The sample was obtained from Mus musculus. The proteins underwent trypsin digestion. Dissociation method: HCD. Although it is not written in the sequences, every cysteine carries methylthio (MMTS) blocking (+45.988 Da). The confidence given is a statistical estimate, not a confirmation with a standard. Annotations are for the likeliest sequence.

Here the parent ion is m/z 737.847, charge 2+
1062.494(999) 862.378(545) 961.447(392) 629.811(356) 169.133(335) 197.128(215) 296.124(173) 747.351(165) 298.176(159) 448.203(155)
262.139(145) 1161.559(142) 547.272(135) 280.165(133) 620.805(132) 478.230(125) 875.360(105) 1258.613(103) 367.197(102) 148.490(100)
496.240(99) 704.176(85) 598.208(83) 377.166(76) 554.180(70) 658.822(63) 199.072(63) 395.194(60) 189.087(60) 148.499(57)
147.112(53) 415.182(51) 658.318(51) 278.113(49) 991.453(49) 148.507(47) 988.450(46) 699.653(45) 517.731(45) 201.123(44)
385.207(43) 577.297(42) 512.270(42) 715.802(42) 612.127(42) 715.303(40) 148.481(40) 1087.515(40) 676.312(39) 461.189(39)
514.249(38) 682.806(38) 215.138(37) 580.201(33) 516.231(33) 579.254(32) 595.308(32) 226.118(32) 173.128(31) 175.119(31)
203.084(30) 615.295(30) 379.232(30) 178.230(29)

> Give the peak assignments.
y10: 1062.49
y8: 862.38
y9: 961.45
y12²⁺: 629.81
int(PV-CO): 169.13
int(PV): 197.13
b3-H2O: 296.12
y7: 747.35
int(PVT): 298.18
y4: 448.20
y2: 262.14
y11: 1161.56
y5: 547.27
int(PVT-H2O): 280.17
y12-H2O²⁺: 620.81
y12: 1258.61
b5-H2O: 496.24
y3: 377.17
b2-H2O: 199.07
b4-H2O: 395.19
a2: 189.09
y1: 147.11
int(VDAE): 415.18
int(VT): 201.12
int(SPVT): 385.21
int(PVTVD): 512.27
y6: 676.31
b5: 514.25
b6-H2O: 595.31
int(VT-CO): 173.13

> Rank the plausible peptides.
ESPVTVDAEVADDK (99%)

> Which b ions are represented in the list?
b5.

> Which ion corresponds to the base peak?
m/z 1062.494, ion y10, the last 10 residues (TVDAEVADDK), charge 1+.